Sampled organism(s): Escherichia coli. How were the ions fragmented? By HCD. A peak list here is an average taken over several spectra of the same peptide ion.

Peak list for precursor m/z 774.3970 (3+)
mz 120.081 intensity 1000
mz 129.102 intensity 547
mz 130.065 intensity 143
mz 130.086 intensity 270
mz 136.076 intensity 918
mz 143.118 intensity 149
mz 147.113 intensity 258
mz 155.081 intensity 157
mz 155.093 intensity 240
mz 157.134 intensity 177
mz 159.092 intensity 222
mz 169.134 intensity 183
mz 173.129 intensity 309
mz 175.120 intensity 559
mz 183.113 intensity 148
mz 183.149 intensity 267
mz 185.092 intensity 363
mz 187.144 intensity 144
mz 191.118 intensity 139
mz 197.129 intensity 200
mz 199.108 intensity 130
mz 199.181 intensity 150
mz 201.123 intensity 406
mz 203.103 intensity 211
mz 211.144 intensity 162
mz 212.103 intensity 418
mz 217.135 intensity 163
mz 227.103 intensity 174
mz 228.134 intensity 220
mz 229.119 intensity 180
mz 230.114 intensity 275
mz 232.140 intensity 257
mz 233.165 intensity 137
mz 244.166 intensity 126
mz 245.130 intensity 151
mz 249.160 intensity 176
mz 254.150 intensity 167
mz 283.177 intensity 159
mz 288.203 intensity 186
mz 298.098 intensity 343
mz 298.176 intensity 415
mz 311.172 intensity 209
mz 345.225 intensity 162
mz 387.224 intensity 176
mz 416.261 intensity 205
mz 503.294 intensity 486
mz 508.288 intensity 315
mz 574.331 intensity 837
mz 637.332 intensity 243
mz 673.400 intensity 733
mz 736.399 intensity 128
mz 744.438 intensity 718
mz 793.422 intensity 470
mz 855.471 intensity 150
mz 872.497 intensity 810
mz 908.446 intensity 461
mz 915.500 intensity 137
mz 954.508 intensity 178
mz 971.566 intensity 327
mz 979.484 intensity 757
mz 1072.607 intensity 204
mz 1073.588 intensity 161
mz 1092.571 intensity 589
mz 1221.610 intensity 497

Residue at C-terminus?
R = arginine.

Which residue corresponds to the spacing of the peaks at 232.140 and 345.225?
The observed gap, 113.085, agrees with the residue mass of leucine or isoleucine (L/I), 113.084.

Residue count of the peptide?
Number of residues: 23.

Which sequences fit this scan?
TTLAC[+57.0215]LTSADNTTVQAVASAIGR [firm]

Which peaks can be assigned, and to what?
[(175.120, "y1"), (232.140, "y2"), (345.225, "y3"), (416.261, "y4"), (503.294, "y5"), (574.331, "y6"), (673.400, "y7"), (744.438, "y8"), (872.497, "y9"), (971.566, "y10"), (1072.607, "y11"), (203.103, "b2"), (387.224, "b4"), (855.471, "y9-NH3"), (185.092, "b2-H2O"), (298.176, "b3-H2O"), (212.103, "ASA-H2O internal"), (230.114, "ASA internal")]

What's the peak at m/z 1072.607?
That peak, m/z 1072.607, is y11: the last 11 residues (TVQAVASAIGR), charge 1+.

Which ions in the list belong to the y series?
y1, y2, y3, y4, y5, y6, y7, y8, y9, y10 and y11.